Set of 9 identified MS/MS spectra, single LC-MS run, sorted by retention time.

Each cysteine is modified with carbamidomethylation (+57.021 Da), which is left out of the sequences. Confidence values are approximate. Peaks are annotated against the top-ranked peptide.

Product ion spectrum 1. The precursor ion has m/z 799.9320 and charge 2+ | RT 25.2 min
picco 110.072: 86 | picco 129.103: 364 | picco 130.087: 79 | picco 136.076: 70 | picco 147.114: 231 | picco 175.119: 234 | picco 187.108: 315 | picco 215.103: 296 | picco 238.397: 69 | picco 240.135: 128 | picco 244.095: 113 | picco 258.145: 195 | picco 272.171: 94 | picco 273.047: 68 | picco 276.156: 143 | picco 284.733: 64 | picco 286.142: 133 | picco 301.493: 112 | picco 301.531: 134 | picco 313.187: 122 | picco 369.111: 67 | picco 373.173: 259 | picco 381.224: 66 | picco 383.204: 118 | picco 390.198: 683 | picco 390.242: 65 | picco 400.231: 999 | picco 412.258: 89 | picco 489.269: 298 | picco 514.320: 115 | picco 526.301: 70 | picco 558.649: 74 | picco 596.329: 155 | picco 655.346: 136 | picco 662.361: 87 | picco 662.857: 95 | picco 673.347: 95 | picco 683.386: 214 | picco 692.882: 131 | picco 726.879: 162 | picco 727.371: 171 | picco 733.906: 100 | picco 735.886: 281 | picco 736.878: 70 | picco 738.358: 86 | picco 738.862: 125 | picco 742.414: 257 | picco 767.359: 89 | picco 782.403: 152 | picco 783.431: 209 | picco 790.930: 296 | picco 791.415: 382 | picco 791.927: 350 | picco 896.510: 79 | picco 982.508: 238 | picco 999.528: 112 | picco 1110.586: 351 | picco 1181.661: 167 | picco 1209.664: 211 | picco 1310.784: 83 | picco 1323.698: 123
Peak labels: [(129.103, "y1-H2O"), (130.087, "y1-NH3"), (147.114, "y1"), (187.108, "a2"), (215.103, "b2"), (244.095, "NE internal"), (258.145, "a3"), (276.156, "y2"), (286.142, "b3"), (313.187, "PSK internal"), (373.173, "y3-NH3"), (390.198, "y3"), (412.258, "PSKV internal"), (489.269, "y4"), (526.301, "PSKVN internal"), (596.329, "b12-H2O++"), (655.346, "PSKVNE internal"), (662.361, "b13++"), (683.386, "b7"), (692.882, "y13++"), (726.879, "b14++"), (733.906, "y14-NH3++"), (742.414, "y14++"), (783.431, "y7-H2O"), (790.930, "prec-H2O++"), (791.415, "prec-NH3++"), (982.508, "b10"), (1110.586, "b11"), (1181.661, "a12"), (1209.664, "b12"), (1323.698, "b13")]
Possible sequences:
  DVAAGRLDPSKVNEK 99%
PTMs: none
Formula: C67H115N21O24
Calculated mass: 1597.8424 Da

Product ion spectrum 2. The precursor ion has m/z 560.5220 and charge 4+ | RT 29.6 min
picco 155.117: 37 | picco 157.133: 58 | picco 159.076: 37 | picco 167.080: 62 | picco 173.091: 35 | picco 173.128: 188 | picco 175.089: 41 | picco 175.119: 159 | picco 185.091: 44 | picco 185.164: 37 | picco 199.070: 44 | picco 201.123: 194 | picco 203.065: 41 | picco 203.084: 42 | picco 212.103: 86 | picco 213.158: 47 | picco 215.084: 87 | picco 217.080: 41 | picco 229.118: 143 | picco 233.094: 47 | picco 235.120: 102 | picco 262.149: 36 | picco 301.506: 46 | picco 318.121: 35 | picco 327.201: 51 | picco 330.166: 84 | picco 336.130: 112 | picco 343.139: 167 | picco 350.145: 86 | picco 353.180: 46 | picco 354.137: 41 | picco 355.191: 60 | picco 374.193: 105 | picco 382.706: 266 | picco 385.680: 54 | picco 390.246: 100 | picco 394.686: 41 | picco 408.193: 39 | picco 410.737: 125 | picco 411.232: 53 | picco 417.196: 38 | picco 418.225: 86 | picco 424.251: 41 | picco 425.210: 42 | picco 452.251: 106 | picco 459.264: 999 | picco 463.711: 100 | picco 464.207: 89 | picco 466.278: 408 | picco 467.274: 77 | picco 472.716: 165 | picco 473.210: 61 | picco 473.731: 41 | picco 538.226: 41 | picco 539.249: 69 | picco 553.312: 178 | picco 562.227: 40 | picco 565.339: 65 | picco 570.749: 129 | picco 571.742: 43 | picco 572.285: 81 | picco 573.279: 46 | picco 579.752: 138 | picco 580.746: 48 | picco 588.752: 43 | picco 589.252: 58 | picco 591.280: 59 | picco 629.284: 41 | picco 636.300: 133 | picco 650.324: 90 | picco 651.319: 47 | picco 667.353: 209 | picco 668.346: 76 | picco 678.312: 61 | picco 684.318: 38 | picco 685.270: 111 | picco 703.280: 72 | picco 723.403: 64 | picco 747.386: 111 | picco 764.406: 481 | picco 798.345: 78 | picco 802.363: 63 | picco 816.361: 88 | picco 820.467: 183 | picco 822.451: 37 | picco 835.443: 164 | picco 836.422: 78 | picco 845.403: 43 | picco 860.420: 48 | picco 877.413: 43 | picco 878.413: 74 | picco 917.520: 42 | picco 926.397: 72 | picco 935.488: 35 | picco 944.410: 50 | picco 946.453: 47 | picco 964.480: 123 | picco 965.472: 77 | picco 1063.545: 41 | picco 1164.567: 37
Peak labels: [(199.070, "b2-H2O"), (217.080, "b2"), (330.166, "TVE internal"), (336.130, "b3-H2O"), (343.139, "b6-H2O++"), (350.145, "PHD internal"), (354.137, "b3"), (355.191, "y9+++"), (374.193, "y6-NH3++"), (382.706, "y6++"), (390.246, "y3"), (418.225, "y7++"), (463.711, "b8-H2O++"), (464.207, "b8-NH3++"), (472.716, "b8++"), (538.226, "b9++"), (553.312, "y4"), (579.752, "b10-H2O++"), (588.752, "b10++"), (589.252, "b10++ isotope"), (629.284, "b11-H2O++"), (650.324, "y5-NH3"), (667.353, "y5"), (685.270, "b6-H2O"), (703.280, "b6"), (747.386, "y6-NH3"), (764.406, "y6"), (798.345, "b7-H2O"), (816.361, "b7"), (835.443, "y7"), (926.397, "b8-H2O"), (944.410, "b8"), (964.480, "y8"), (1063.545, "y9")]
Possible sequences:
  ESHPHDIQMTVEAPNYSRK 99%
PTMs: none
Formula: C95H147N29O32S
Calculated mass: 2238.0488 Da

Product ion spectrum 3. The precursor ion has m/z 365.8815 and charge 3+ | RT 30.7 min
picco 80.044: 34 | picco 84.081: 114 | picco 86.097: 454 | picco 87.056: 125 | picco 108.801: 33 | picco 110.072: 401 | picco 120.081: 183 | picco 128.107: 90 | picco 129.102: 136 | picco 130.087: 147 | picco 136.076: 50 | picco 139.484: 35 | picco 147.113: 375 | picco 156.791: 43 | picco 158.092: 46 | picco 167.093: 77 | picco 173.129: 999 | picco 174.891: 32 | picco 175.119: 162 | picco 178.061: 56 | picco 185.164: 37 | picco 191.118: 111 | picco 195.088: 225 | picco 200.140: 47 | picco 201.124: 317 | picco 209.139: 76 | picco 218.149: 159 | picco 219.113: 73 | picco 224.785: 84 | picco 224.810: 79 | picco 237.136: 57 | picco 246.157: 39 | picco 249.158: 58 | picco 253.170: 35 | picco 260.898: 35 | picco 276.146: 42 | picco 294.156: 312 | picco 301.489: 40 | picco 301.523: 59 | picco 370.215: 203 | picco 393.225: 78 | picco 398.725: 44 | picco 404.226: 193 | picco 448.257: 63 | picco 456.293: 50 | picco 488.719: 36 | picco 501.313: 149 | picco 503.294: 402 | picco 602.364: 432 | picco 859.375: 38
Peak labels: [(86.097, "immonium L/I"), (110.072, "immonium H"), (158.092, "y1-NH3"), (167.093, "GH-CO internal"), (173.129, "a2"), (175.119, "y1"), (195.088, "GH internal"), (201.124, "b2"), (209.139, "HV-CO internal"), (237.136, "HV internal"), (246.157, "y2"), (294.156, "VGH internal"), (370.215, "y7++"), (393.225, "VGHV internal"), (398.725, "y8++"), (404.226, "y4"), (448.257, "y9++"), (503.294, "y5"), (602.364, "y6")]
Possible sequences:
  SLVGHVVSAAR 99%
PTMs: none
Formula: C47H82N16O14
Calculated mass: 1094.6196 Da

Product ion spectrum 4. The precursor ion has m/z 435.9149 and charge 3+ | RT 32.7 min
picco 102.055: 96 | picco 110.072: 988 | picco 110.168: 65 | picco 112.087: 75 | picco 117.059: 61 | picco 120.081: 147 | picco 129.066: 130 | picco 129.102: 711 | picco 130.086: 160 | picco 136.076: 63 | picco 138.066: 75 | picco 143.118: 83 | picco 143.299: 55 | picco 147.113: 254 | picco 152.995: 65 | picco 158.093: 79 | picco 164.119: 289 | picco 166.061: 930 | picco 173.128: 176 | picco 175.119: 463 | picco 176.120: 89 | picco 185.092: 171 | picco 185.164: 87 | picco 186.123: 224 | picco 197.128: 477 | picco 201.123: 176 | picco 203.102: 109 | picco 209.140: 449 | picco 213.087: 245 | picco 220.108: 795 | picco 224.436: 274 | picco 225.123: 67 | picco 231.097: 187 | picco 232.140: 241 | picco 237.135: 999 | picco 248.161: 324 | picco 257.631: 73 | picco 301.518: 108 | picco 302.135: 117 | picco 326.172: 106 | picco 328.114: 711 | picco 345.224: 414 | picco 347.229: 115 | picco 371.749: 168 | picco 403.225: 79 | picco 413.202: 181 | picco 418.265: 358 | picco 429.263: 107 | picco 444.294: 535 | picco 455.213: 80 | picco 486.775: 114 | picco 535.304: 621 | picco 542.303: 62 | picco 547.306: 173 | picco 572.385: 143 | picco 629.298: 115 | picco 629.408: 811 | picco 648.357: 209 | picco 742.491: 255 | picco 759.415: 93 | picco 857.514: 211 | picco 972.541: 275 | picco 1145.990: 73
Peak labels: [(110.072, "immonium H"), (112.087, "immonium R-NH3"), (158.093, "y1-NH3"), (175.119, "y1"), (176.120, "y1 isotope"), (185.092, "PD-CO internal"), (186.123, "GK internal"), (209.140, "a2"), (213.087, "PD internal"), (232.140, "y2"), (237.135, "b2"), (328.114, "PDD internal"), (345.224, "y3"), (371.749, "y7++"), (429.263, "y8++"), (444.294, "y4"), (486.775, "y9++"), (535.304, "y10++"), (572.385, "y5"), (629.408, "y6"), (742.491, "y7"), (857.514, "y8"), (972.541, "y9")]
Possible sequences:
  VHPDDLGKVIGR 99%
PTMs: none
Formula: C57H96N18O17
Calculated mass: 1304.7201 Da

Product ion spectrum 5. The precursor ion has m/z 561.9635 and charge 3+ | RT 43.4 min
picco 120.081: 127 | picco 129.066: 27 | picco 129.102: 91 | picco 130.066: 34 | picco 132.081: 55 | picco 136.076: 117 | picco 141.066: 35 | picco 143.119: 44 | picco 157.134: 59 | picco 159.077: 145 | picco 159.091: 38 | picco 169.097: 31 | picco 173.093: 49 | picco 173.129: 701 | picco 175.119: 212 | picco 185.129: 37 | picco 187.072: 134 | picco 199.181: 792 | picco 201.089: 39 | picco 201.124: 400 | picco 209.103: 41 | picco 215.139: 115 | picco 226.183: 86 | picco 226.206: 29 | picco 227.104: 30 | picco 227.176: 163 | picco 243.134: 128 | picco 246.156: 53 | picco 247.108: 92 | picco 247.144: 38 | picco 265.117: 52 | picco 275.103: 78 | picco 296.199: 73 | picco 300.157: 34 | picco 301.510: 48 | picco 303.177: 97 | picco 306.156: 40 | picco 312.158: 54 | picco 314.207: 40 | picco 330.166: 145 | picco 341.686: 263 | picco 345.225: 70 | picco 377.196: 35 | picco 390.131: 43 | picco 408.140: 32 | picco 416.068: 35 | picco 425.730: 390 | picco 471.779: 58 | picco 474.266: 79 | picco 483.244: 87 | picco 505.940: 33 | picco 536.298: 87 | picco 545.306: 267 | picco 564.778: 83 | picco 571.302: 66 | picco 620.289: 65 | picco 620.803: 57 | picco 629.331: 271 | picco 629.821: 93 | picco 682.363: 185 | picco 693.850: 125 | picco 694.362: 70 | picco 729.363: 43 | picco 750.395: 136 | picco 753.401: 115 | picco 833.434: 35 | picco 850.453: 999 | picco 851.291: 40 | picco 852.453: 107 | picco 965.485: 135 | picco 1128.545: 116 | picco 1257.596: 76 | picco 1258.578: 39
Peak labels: [(136.076, "immonium Y"), (169.097, "PA internal"), (173.093, "AE-CO internal"), (173.129, "IS-CO internal"), (175.119, "y1"), (199.181, "a2"), (201.089, "AE internal"), (201.124, "IS internal"), (209.103, "AH internal"), (215.139, "LE-CO internal"), (227.176, "b2"), (243.134, "LE internal"), (246.156, "y2"), (296.199, "b3-H2O"), (300.157, "AEV internal"), (306.156, "PAH internal"), (312.158, "SLE-H2O internal"), (314.207, "b3"), (330.166, "SLE internal"), (341.686, "y6++"), (345.225, "y3"), (377.196, "PAHA internal"), (390.131, "EYD-H2O internal"), (408.140, "EYD internal"), (425.730, "y8++"), (474.266, "y4"), (483.244, "y9++"), (545.306, "y5"), (564.778, "y10++"), (620.289, "y11-H2O++"), (682.363, "y6"), (729.363, "y13++"), (753.401, "y7"), (833.434, "y8-NH3"), (850.453, "y8"), (965.485, "y9"), (1128.545, "y10"), (1257.596, "y11")]
Possible sequences:
  LISLEYDPAHAEVAR 99%
PTMs: none
Formula: C75H118N20O24
Calculated mass: 1682.8628 Da

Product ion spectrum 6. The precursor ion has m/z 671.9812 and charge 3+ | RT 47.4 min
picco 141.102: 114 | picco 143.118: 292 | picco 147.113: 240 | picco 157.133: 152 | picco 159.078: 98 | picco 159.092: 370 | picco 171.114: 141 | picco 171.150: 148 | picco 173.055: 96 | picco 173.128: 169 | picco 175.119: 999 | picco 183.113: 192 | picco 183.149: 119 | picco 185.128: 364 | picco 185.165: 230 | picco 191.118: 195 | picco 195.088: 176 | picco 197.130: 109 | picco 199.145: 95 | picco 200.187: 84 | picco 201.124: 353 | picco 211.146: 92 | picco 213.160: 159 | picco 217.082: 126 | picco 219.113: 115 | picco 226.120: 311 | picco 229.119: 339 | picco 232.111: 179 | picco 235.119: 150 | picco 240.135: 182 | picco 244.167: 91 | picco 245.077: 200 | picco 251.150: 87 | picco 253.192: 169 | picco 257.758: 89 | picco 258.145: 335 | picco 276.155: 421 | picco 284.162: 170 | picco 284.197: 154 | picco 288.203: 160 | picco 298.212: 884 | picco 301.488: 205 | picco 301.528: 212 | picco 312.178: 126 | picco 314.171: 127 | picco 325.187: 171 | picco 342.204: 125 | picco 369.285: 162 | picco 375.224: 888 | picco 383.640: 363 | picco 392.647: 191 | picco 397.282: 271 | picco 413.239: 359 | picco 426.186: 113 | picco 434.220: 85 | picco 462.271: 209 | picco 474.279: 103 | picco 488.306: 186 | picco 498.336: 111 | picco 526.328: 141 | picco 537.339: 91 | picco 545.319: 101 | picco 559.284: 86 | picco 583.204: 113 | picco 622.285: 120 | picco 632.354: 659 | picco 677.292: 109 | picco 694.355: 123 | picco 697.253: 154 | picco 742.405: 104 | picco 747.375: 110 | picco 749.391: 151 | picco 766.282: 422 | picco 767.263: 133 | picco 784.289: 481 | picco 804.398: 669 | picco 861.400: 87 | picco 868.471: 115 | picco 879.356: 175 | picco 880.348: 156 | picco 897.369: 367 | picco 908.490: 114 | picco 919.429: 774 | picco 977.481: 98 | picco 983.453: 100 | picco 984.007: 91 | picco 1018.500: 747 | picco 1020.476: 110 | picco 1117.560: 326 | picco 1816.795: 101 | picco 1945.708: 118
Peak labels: [(159.092, "immonium W"), (175.119, "y1"), (195.088, "b2"), (288.203, "y2"), (314.171, "VVD internal"), (383.640, "b8-H2O++"), (392.647, "b8++"), (474.279, "y3"), (545.319, "y4"), (559.284, "y10++"), (583.204, "b6"), (632.354, "y5"), (697.253, "b7"), (747.375, "y6"), (766.282, "b8-H2O"), (767.263, "b8-NH3"), (784.289, "b8"), (804.398, "y7"), (879.356, "b9-H2O"), (880.348, "b9-NH3"), (897.369, "b9"), (919.429, "y8"), (1018.500, "y9"), (1117.560, "y10")]
Possible sequences:
  GHSDDANSLVVDGDSAWLR 99%
PTMs: none
Formula: C84H128N26O32
Calculated mass: 2012.9188 Da

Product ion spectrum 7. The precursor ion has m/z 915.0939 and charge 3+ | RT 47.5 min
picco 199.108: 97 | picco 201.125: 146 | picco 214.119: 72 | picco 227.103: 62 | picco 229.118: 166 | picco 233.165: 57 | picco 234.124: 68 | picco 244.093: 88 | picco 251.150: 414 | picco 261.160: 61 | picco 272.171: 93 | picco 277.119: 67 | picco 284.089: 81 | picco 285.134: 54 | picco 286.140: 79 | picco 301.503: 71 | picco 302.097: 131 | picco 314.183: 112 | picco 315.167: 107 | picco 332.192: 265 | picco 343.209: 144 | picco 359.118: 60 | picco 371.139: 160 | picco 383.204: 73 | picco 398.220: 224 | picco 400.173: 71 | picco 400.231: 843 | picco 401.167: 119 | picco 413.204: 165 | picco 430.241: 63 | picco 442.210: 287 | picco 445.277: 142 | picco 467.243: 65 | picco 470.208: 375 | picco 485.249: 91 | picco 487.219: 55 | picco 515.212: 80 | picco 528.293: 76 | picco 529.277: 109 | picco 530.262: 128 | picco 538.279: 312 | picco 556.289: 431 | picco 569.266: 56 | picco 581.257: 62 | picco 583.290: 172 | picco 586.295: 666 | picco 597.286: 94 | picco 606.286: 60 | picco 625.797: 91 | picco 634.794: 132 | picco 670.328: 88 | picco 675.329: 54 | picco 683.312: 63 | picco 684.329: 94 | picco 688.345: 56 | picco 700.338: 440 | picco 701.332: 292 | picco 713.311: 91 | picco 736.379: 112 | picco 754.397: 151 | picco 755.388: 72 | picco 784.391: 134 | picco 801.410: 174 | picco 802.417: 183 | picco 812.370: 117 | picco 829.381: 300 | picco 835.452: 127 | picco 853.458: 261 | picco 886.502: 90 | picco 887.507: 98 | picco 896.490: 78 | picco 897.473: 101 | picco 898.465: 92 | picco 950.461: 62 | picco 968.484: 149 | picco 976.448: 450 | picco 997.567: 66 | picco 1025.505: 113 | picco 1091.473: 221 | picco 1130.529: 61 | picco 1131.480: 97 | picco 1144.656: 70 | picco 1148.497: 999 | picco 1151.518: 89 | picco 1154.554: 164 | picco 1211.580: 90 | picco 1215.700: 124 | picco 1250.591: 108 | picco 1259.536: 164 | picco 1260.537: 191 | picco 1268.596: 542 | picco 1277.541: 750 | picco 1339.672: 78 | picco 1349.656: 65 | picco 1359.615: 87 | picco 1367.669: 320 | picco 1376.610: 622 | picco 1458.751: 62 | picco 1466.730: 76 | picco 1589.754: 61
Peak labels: [(199.108, "PT internal"), (201.125, "TV internal"), (214.119, "GGV internal"), (229.118, "VE internal"), (234.124, "b4-H2O++"), (244.093, "EN internal"), (251.150, "b2"), (277.119, "FE internal"), (284.089, "DGE-H2O internal"), (285.134, "HF internal"), (286.140, "VEG internal"), (302.097, "DGE internal"), (343.209, "y3"), (359.118, "DGEG internal"), (383.204, "y4-NH3"), (398.220, "b3"), (400.231, "y4"), (401.167, "VDGE internal"), (413.204, "PTVD internal"), (467.243, "b4-H2O"), (485.249, "b4"), (528.293, "a5"), (529.277, "y5"), (538.279, "b5-H2O"), (556.289, "b5"), (569.266, "y6-NH3"), (586.295, "y6"), (597.286, "b12-H2O++"), (606.286, "b12++"), (625.797, "b13-H2O++"), (634.794, "b13++"), (675.329, "b14-H2O++"), (683.312, "y7-NH3"), (684.329, "b14++"), (700.338, "y7"), (736.379, "b7-H2O"), (829.381, "y8"), (835.452, "b8-H2O"), (853.458, "b8"), (968.484, "b9"), (976.448, "y9"), (1025.505, "b10"), (1091.473, "y10"), (1131.480, "y11-NH3"), (1148.497, "y11"), (1154.554, "b11"), (1211.580, "b12"), (1250.591, "b13-H2O"), (1259.536, "y12-H2O"), (1260.537, "y12-H2O isotope"), (1268.596, "b13"), (1277.541, "y12"), (1339.672, "a14"), (1349.656, "b14-H2O"), (1367.669, "b14"), (1376.610, "y13"), (1466.730, "b15")]
Possible sequences:
  LHFSAPTVDGEGGVVEGDFENGEGPAR 99%
PTMs: none
Formula: C118H175N33O43
Calculated mass: 2742.2522 Da

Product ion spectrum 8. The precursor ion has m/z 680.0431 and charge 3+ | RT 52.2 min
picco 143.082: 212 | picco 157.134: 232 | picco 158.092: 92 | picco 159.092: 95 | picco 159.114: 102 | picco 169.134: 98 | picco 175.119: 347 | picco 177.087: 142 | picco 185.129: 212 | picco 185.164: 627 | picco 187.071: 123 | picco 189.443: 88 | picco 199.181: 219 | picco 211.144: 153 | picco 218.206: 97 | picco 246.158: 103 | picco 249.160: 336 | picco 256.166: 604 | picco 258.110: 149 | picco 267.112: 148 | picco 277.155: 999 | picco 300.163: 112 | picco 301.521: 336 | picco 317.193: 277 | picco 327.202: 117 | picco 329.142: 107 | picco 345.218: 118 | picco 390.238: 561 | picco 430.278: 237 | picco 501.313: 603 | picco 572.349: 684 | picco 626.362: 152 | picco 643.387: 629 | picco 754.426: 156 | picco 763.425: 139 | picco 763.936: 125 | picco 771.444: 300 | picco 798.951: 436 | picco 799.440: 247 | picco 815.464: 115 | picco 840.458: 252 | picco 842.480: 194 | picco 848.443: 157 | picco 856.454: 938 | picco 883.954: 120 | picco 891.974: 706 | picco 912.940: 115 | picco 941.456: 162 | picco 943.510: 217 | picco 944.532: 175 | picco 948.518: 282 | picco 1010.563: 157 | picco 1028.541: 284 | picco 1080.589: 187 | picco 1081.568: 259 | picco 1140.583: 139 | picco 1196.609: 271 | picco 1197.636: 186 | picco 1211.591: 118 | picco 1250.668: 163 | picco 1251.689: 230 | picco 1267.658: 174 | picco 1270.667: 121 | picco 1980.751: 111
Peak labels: [(143.082, "b2"), (157.134, "AL-CO internal"), (158.092, "y1-NH3"), (175.119, "y1"), (185.129, "AL internal"), (187.071, "AD internal"), (246.158, "y2"), (256.166, "b3"), (258.110, "ADA internal"), (300.163, "y3-NH3"), (317.193, "y3"), (327.202, "b4"), (430.278, "y4"), (501.313, "y5"), (572.349, "y6"), (626.362, "y7-NH3"), (643.387, "y7"), (754.426, "y8-NH3"), (763.425, "y15++"), (771.444, "y8"), (798.951, "y16++"), (842.480, "y9"), (856.454, "y17++"), (891.974, "y18++"), (948.518, "y19++"), (1010.563, "b10"), (1028.541, "y11"), (1196.609, "b12"), (1267.658, "b13"), (1270.667, "y13")]
Possible sequences:
  AALADAVRIEGEAQAAAIAAR 99%
PTMs: none
Formula: C86H148N28O29
Calculated mass: 2037.0967 Da

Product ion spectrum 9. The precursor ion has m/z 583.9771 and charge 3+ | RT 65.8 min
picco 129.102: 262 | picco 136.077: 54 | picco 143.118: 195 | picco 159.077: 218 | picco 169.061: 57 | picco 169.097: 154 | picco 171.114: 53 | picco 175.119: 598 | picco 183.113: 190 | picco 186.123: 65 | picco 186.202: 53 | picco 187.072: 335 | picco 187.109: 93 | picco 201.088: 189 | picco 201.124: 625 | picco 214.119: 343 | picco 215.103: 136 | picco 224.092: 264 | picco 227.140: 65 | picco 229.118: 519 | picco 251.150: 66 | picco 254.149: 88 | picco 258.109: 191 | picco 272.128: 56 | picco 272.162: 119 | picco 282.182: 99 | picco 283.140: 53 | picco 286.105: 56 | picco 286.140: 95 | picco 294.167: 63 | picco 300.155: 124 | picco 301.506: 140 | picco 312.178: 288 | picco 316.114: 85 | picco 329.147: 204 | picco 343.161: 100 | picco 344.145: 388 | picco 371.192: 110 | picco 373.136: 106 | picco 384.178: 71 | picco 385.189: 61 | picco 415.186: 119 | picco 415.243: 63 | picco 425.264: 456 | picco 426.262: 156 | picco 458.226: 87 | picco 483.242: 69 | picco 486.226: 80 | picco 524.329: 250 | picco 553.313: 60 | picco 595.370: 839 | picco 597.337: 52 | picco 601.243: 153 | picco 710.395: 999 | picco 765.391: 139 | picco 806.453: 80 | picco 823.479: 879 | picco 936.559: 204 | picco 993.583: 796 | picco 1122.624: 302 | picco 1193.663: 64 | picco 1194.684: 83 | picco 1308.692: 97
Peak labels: [(143.118, "GL-CO internal"), (159.077, "DA-CO internal"), (171.114, "GL internal"), (175.119, "y1"), (186.123, "a3"), (187.072, "DA internal"), (187.109, "VD-CO internal"), (201.088, "AE internal"), (201.124, "DL-CO internal"), (214.119, "b3"), (215.103, "VD internal"), (229.118, "DL internal"), (251.150, "LH internal"), (258.109, "AEG internal"), (286.140, "DAV internal"), (294.167, "y2-H2O"), (300.155, "LDA internal"), (312.178, "y2"), (316.114, "DAE internal"), (329.147, "b4"), (344.145, "DLD internal"), (371.192, "AEGL internal"), (373.136, "DAEG internal"), (415.186, "DLDA internal"), (425.264, "y3"), (524.329, "y4"), (595.370, "y5"), (597.337, "y11++"), (710.395, "y6"), (806.453, "y7-NH3"), (823.479, "y7"), (936.559, "y8"), (993.583, "y9"), (1122.624, "y10"), (1193.663, "y11"), (1308.692, "y12")]
Possible sequences:
  GGVDLDAEGLLDAVLHR 99%
PTMs: none
Formula: C75H124N22O26
Calculated mass: 1748.9057 Da

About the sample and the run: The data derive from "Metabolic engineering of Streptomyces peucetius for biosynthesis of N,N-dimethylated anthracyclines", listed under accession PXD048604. The sample under study is from Streptomyces peucetius subsp. caesius. Proteolysis: trypsin. How were the spectra acquired? On Q Exactive HF, using HCD.